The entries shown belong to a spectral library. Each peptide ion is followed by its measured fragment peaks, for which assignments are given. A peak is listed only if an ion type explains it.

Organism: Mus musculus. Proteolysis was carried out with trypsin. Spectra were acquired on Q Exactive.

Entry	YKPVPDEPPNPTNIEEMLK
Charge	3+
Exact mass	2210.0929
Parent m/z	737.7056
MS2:
#1 136.076 : 20% Imm-Y
#2 147.113 : 9% y1
#3 169.133 : 25% internal-PV-CO
#4 197.128 : 25% internal-PV
#5 213.087 : 32% internal-PD
#6 292.165 : 22% b2
#7 309.155 : 36% internal-PPN
#8 342.129 : 45% internal-PDE
#9 439.182 : 29% internal-PDEP
#10 471.258 : 11% b4-NH3
#11 488.286 : 8% b4
#12 520.281 : 10% y4
#13 537.780 : 22% y9 2+
#14 538.248 : 22% internal-PVPDE
#15 649.321 : 23% y5
#16 650.275 : 24% internal-PDEPPN
#17 683.344 : 19% b6-NH3
#18 691.851 : 47% y12 2+
#19 692.355 : 50% y12 2+ isotope
#20 762.407 : 17% y6
#21 829.408 : 33% b7
#22 876.445 : 54% y7
#23 977.500 : 11% y8
#24 1056.539 : 8% y9-H2O
#25 1074.549 : 100% y9
#26 1137.556 : 26% b10
#27 1285.644 : 11% y11
#28 1382.708 : 9% y12
Confidence: 0.99

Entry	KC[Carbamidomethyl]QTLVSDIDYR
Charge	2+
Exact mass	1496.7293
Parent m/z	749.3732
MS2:
#1 175.119 : 12% y1
#2 289.133 : 8% b2
#3 338.182 : 100% y2
#4 390.144 : 14% internal-C[Carbamidomethyl]QT
#5 740.862 : 13% p-NH3 2+
#6 768.355 : 39% y6
#7 867.419 : 29% y7
#8 980.503 : 36% y8
#9 1081.554 : 28% y9
#10 1209.613 : 12% y10
#11 1210.617 : 17% y10 isotope
#12 1369.647 : 17% y11
Confidence: 0.99

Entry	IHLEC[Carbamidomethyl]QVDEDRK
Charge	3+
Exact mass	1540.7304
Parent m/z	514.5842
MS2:
#1 223.156 : 12% a2
#2 251.151 : 63% b2
#3 289.097 : 6% internal-C[Carbamidomethyl]Q
#4 303.215 : 9% y2
#5 327.158 : 7% b5 2+
#6 331.660 : 8% y5 2+
#7 364.235 : 20% b3
#8 380.193 : 6% internal-HLE
#9 418.241 : 23% y3
#10 493.279 : 25% b4
#11 547.286 : 44% y4
#12 644.302 : 11% y5-H2O
#13 653.308 : 26% b5
#14 662.311 : 100% y5
#15 761.382 : 50% y6
#16 781.367 : 24% b6
#17 872.412 : 10% y7-NH3
Confidence: 0.99